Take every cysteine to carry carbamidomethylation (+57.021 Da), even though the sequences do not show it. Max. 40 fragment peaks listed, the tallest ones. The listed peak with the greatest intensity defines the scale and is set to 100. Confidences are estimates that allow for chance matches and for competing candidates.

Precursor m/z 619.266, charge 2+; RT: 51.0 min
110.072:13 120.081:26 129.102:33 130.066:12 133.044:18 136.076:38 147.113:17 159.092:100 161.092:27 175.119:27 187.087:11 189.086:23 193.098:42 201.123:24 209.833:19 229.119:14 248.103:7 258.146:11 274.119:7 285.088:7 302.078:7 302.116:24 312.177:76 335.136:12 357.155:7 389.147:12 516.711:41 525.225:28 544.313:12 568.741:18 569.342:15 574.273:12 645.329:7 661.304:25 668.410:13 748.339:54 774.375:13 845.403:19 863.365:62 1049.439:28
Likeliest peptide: TSWDSSFDHR
ID confidence: high
Competing matches: nothing close
PTMs: none
Elemental formula: C53H72N16O19
Observed mass: 1236.517 Da
Order taken from the database: F7-D8
Labelled peaks:
110.07 → imm(H)
120.08 → imm(F)
159.09 → imm(W)
161.09 → a2
175.12 → y1
189.09 → b2
274.12 → internal-SW
302.12 → internal-WD
312.18 → y2
357.16 → b3-H2O
389.15 → internal-SWD
516.71 → y8-NH3++
525.23 → y8++
568.74 → y9++
574.27 → y4
661.30 → y5
748.34 → y6
863.37 → y7
1049.44 → y8

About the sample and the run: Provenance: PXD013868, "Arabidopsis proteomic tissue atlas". Sample source (organism): Arabidopsis thaliana. Sample details: strain: Columbia-0; genotype: wild type. The proteins had been digested by trypsin. The mass spectrometer used was Q Exactive HF, with HCD as the fragmentation method.